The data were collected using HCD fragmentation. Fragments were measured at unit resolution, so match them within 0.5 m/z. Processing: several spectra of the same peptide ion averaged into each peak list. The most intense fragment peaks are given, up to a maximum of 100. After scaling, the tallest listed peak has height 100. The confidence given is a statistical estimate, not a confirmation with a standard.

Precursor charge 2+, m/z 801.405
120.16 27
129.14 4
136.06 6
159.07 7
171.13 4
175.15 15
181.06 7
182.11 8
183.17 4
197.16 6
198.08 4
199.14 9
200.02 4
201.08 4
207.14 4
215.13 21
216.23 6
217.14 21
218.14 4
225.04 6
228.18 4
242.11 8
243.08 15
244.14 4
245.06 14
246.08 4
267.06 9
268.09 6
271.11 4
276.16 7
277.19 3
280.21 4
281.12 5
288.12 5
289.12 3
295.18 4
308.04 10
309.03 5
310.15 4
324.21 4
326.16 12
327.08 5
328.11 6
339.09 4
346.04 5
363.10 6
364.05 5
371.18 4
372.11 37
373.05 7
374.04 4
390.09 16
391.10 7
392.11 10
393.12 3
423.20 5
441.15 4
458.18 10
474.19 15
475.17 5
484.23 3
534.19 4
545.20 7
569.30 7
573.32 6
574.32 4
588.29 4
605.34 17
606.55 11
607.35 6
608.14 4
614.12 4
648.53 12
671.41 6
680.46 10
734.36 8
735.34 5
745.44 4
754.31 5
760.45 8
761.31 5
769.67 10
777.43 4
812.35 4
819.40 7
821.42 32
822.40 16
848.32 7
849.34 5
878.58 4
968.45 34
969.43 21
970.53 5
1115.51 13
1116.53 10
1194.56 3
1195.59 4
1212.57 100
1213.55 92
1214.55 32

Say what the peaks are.
175.15 (y1); 288.12 (y2); 458.18 (y4); 605.34 (y5); 734.36 (y6); 821.42 (y7); 968.45 (y8); 1115.51 (y9); 1212.57 (y10); 680.46 (y11(2+)); 243.08 (b2); 390.09 (b3); 271.11 (y2-NH3); 588.29 (y5-NH3); 1194.56 (y10-H2O); 1195.59 (y10-NH3); 225.04 (b2-H2O); 372.11 (b3-H2O); 215.13 (a2); 120.16 (imm F); 373.05 (b3-H2O 13C); 735.34 (y6 13C); 822.40 (y7 13C); 969.43 (y8 13C); 1116.53 (y9 13C); 1213.55 (y10 13C)

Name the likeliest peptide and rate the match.
ELM(ox)PFFSEFGLIR [99%]

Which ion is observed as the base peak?
The peak at m/z 1212.57 is y10: the last 10 residues (PFFSEFGLIR), charge 1+.

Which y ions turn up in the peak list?
y1, y2, y4, y5, y6, y7, y8, y9, y10 and y11.

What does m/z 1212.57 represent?
m/z 1212.57 is labelled y10, which refers to the last 10 residues (PFFSEFGLIR), charge 1+.